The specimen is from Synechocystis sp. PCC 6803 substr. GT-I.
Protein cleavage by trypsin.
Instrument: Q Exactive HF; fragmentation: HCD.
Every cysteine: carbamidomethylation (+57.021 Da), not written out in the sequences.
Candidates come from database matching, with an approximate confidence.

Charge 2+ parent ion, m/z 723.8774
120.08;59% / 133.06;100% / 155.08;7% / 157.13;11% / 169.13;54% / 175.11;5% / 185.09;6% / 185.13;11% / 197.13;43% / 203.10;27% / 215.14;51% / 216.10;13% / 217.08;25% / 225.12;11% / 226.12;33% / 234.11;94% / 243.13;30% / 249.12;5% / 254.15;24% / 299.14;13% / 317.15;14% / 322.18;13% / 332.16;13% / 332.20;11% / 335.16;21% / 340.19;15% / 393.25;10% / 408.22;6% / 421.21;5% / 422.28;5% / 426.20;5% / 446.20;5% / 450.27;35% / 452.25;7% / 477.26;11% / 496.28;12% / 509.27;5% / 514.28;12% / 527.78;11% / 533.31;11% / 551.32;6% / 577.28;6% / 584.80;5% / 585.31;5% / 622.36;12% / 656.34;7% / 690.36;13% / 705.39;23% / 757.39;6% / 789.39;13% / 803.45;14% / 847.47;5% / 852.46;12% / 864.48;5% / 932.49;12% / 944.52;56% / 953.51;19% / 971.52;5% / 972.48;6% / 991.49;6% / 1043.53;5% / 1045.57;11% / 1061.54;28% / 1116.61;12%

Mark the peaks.
133.06 → y_1
234.11 → y_2
335.16 → y_3
243.13 → b_2
340.19 → b_3
496.28 → b_5
864.48 → b_9
216.10 → y_2-H2O
217.08 → y_2-NH3
317.15 → y_3-H2O
225.12 → b_2-H2O
322.18 → b_3-H2O
215.14 → a_2
155.08 → internal GP
169.13 → internal PV-CO
175.11 → internal TT-CO
185.09 → internal TT-H2O
197.13 → internal PV
203.10 → internal TT
249.12 → internal TF
254.15 → internal PVG
421.21 → internal TATF
450.27 → internal PVGPV
551.32 → internal PVGPVT
120.08 → imm(F)

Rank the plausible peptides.
ELPVGPVTATFTTN
Chance of being right: 99%
Probably mixed in: ALFATPTMVEVLR, 2+, precursor 724.40. Ions: b_2 185.13, b_3 332.20, y_7 847.47, b_9 932.49, y_8 944.52, y_9 1045.57, b_10 1061.54, y_10 1116.61